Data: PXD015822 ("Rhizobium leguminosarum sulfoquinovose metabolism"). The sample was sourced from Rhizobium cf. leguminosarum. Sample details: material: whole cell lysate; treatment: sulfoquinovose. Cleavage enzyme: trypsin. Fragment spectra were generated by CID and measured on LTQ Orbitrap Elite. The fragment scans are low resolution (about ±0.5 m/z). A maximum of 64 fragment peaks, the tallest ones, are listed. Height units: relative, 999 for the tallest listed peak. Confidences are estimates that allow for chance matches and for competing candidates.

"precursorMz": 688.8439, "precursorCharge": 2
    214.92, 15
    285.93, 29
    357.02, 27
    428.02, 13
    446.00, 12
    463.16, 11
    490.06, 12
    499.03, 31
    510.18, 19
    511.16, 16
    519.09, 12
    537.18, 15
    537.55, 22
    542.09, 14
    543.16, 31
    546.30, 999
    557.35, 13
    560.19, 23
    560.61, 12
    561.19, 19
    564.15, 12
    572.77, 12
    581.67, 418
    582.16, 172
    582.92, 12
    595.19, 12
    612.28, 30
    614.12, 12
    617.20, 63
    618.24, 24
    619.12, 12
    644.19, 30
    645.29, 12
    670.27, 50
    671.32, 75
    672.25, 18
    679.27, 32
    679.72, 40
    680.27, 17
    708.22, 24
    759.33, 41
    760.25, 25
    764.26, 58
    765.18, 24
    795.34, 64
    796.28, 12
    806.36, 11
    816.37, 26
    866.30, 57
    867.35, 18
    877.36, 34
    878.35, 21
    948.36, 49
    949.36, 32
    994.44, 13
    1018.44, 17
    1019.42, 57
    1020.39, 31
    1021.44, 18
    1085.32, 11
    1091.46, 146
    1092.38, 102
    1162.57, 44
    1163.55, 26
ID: TLAPQASFDEAAR (prob. 0.99)
Modifications: none; Calculated mass: 1375.6732 Da; Error: +0.0 ppm; Share of listed intensity explained: 65%; Backbone bonds with an ion: 6 of 12; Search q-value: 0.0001; Precursor neutral mass: 1375.673 Da
Interpreted peaks:
    214.92, 15 <?>
    285.93, 29 <b3>
    357.02, 27 <?>
    428.02, 13 <?>
    446.00, 12 <?>
    463.16, 11 <?>
    490.06, 12 <?>
    499.03, 31 <?>
    510.18, 19 <?>
    511.16, 16 <?>
    519.09, 12 <?>
    537.18, 15 <?>
    537.55, 22 <?>
    542.09, 14 <?>
    543.16, 31 <y5-H2O>
    546.30, 999 <y10²⁺>
    557.35, 13 <?>
    560.19, 23 <?>
    560.61, 12 <?>
    561.19, 19 <?>
    564.15, 12 <?>
    572.77, 12 <?>
    581.67, 418 <y11²⁺>
    582.16, 172 <b6>
    582.92, 12 <?>
    595.19, 12 <?>
    612.28, 30 <?>
    614.12, 12 <?>
    617.20, 63 <?>
    618.24, 24 <?>
    619.12, 12 <?>
    644.19, 30 <?>
    645.29, 12 <?>
    670.27, 50 <?>
    671.32, 75 <?>
    672.25, 18 <?>
    679.27, 32 <?>
    679.72, 40 <?>
    680.27, 17 <?>
    708.22, 24 <y6>
    759.33, 41 <?>
    760.25, 25 <?>
    764.26, 58 <?>
    765.18, 24 <?>
    795.34, 64 <y7>
    796.28, 12 <y7 13C>
    806.36, 11 <?>
    816.37, 26 <b8>
    866.30, 57 <y8>
    867.35, 18 <y8 13C>
    877.36, 34 <?>
    878.35, 21 <?>
    948.36, 49 <?>
    949.36, 32 <?>
    994.44, 13 <?>
    1018.44, 17 <?>
    1019.42, 57 <?>
    1020.39, 31 <?>
    1021.44, 18 <?>
    1085.32, 11 <?>
    1091.46, 146 <y10>
    1092.38, 102 <y10 13C>
    1162.57, 44 <y11>
    1163.55, 26 <y11 13C>